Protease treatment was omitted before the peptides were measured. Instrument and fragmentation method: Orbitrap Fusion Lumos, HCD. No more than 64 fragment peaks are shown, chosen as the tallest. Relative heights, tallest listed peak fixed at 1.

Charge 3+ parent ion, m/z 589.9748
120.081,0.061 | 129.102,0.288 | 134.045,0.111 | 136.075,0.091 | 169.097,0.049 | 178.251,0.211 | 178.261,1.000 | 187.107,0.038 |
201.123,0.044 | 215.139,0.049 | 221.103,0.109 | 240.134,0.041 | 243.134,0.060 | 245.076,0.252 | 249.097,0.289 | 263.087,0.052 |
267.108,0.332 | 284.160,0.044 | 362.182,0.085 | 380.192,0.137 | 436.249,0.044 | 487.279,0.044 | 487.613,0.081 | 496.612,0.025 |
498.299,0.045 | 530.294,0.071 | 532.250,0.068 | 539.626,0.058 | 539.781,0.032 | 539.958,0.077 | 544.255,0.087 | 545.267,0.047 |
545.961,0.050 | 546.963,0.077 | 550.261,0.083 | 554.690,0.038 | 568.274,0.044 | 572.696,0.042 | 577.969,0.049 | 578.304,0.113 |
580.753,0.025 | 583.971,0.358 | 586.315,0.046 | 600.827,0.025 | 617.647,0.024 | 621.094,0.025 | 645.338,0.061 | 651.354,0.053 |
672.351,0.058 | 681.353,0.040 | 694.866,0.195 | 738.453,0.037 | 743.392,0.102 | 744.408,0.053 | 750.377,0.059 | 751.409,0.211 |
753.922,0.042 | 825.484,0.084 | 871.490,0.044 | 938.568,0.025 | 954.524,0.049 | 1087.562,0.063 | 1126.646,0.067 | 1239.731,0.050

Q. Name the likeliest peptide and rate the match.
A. EHLSTLSEKAKPALED - very strong

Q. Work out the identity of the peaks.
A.
134.045  y1
169.097  int(PA)
201.123  int(LS)
215.139  int(TL)
243.134  int(LE)
245.076  y2-18
249.097  b2-18
263.087  y2
267.108  b2
362.182  b3-18
380.192  b3
436.249  y8(2+)
539.781  b10-18(2+)
544.255  y5
546.963  y15(3+)
550.261  b5-18
568.274  b5
583.971  p-18(3+)
600.827  y11(2+)
651.354  y12(2+)
672.351  y6
681.353  b6
694.866  y13(2+)
743.392  y7
744.408  b14-18(2+)
750.377  b7-18
751.409  y14(2+)
871.490  y8
1087.562  y10